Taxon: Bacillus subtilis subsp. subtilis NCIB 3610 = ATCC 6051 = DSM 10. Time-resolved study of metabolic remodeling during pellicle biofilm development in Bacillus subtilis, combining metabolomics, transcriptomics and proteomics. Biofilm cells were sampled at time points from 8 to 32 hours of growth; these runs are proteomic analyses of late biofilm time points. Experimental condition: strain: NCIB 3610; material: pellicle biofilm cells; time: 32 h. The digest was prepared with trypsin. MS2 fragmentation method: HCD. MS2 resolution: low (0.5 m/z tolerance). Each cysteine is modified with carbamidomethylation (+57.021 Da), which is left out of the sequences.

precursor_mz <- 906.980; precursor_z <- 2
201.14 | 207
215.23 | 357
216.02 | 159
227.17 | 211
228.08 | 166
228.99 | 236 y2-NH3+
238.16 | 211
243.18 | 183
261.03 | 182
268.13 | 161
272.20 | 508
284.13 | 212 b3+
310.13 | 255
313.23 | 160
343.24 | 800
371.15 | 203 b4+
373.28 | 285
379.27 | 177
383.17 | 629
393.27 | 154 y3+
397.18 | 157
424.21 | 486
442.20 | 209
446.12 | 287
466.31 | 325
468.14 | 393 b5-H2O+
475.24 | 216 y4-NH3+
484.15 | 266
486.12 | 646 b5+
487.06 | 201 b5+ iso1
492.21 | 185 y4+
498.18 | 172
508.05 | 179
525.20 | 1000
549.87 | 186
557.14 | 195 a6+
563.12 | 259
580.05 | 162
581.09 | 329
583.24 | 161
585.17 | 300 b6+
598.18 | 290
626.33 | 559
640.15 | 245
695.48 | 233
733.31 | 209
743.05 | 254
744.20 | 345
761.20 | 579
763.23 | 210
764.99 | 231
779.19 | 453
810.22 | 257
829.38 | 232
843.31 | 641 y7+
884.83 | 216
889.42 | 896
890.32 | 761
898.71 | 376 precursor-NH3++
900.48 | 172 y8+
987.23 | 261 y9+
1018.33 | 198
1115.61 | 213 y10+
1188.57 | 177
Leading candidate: (-17.03)-QTASDVIQSGHTIVFVK, 0.99
Mods: cyclisation to pyroglutamate on the N-terminus
Elemental formula: C81H129N21O26
Monoisotopic mass: 1811.9418 Da
Matched intensity: 23%
Source protein: Zinc-transporting ATPase (zosA, O31688)
Protein positions: 435-451
Organism: Bacillus subtilis
Observed mass: 1811.945 Da
Residues the ladder does not order: Q1-A3, H11-I13, F15-K17